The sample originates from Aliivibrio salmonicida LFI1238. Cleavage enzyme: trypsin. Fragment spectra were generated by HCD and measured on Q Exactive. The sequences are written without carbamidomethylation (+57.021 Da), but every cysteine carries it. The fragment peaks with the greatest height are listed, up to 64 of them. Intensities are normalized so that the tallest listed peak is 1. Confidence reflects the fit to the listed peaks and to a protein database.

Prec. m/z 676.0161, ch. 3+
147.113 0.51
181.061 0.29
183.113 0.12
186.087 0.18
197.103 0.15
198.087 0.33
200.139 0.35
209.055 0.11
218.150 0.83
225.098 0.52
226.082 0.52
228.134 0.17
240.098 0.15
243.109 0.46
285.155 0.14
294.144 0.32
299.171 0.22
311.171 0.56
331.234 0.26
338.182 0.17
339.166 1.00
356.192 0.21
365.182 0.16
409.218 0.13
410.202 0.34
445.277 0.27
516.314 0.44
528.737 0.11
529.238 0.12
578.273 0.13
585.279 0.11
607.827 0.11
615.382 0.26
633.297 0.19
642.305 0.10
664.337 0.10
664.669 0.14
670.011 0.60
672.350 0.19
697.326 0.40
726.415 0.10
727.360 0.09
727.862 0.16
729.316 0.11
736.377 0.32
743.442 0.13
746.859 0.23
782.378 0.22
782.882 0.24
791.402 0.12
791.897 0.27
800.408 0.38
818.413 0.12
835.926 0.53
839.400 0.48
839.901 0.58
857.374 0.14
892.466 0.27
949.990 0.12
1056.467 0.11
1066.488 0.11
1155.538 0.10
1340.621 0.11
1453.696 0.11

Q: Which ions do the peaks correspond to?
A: 147.113 (y1) | 218.150 (y2) | 331.234 (y3) | 445.277 (y4) | 516.314 (y5) | 615.382 (y6) | 743.442 (y7) | 607.827 (y11^2) | 672.350 (y12^2) | 736.377 (y13^2) | 800.408 (y14^2) | 835.926 (y15^2) | 892.466 (y16^2) | 243.109 (b2) | 356.192 (b3) | 642.305 (b11^2) | 200.139 (y2-H2O) | 726.415 (y7-NH3) | 727.862 (y13-NH3^2) | 791.402 (y14-H2O^2) | 791.897 (y14-NH3^2) | 225.098 (b2-H2O) | 226.082 (b2-NH3) | 338.182 (b3-H2O) | 339.166 (b3-NH3) | 409.218 (b4-H2O) | 410.202 (b4-NH3) | 1066.488 (b9-NH3) | 633.297 (b11-H2O^2) | 697.326 (b12-H2O^2) | 746.859 (b13-H2O^2) | 782.378 (b14-H2O^2) | 839.400 (b15-H2O^2) | 670.011 (parent-H2O^3) | 186.087 (AN internal) | 228.134 (NL internal) | 285.155 (VAN internal) | 299.171 (NLA internal) | 529.238 (QERD internal) | 782.882 (b14-H2O^2 13C) | 839.901 (b15-H2O^2 13C)

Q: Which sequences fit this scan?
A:
1. QNLAQQERDAEQVANIAK (confidence 99%)